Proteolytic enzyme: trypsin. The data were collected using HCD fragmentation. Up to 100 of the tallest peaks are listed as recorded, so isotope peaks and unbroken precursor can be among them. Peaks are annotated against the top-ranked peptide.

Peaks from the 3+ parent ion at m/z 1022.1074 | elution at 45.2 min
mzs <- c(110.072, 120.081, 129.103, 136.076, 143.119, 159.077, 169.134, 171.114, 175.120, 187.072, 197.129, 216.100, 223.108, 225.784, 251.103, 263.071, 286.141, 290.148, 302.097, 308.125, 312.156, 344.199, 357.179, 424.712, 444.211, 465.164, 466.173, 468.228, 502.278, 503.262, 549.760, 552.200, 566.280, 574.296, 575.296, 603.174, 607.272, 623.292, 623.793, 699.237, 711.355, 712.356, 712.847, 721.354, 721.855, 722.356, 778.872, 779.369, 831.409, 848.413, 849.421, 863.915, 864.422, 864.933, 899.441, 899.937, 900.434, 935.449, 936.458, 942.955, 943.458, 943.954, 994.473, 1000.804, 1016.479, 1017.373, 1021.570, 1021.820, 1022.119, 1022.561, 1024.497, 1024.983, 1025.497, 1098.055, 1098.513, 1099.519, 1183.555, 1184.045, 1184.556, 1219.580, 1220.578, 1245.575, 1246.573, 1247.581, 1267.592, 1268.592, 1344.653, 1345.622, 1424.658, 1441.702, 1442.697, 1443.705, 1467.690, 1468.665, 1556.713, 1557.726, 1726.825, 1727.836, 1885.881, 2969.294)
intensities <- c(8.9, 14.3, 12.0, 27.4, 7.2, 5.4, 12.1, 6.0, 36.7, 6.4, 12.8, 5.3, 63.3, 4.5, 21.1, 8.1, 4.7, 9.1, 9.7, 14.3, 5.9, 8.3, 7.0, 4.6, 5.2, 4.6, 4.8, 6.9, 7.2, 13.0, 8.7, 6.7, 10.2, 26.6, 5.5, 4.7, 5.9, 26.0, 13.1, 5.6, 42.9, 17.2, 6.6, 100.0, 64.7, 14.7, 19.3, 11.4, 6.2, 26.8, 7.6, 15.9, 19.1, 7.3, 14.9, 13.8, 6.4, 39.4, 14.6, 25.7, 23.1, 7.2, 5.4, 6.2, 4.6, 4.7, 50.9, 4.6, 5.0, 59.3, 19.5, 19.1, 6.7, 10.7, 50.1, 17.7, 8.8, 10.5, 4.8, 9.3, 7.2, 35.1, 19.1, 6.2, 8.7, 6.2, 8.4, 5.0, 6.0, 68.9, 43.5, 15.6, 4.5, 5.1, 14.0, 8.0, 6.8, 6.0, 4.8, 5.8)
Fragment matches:
110.072  imm H
120.081  imm F
136.076  imm Y
143.119  internal GL-CO
159.077  internal SA
169.134  internal PV-CO
171.114  internal GL
175.120  y1
187.072  internal GE
197.129  internal PV
216.100  internal SAG
223.108  a2
251.103  b2
263.071  internal DM(ox)
286.141  internal GLD
290.148  y2
302.097  internal GED
308.125  b3
312.156  internal DPV
344.199  internal PVF
357.179  internal AGLD
424.712  y7^2
465.164  internal YGED
468.228  y8^2
503.262  y4
549.760  y9^2
552.200  b5
574.296  y5
575.296  y5 iso1
623.292  y10^2
623.793  y10^2 iso1
699.237  b6
711.355  y6
712.356  y6 iso1
712.847  y12-NH3^2
721.354  y12^2
721.855  y12^2 iso1
722.356  y12^2 iso2
778.872  y13^2
779.369  y13^2 iso1
848.413  y7
849.421  y7 iso1
863.915  y15^2
864.422  y15^2 iso1
899.441  y16^2
899.937  y16^2 iso1
900.434  y16^2 iso2
935.449  y8
936.458  y8 iso1
942.955  y17^2
943.458  y17^2 iso1
943.954  y17^2 iso2
1017.373  b9
1022.119  precursor^3
1024.497  y18^2
1098.513  y9
1099.519  y9 iso1
1183.555  y21^2
1245.575  y10
1246.573  y10 iso1
1247.581  y10 iso2
1344.653  y11
1424.658  y12-NH3
1441.702  y12
1442.697  y12 iso1
1443.705  y12 iso2
1556.713  y13
1557.726  y13 iso1
1726.825  y15
1727.836  y15 iso1
Top hit: SYGEDM(ox)GNFYSAGLDPVFYSHHANVDR (confidence 0.99)
Modifications: oxidation on M6 | Formula: C135H186N36O45S | Intensity explained: 80% | Backbone bonds with an ion: 20 of 26 | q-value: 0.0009 | Precursor neutral mass: 3063.300 Da | Specificity: one end was not made by the enzyme | Order not shown by the fragments: S1-Y2, E4-D5, G7-F9, G13-L14, N24-V25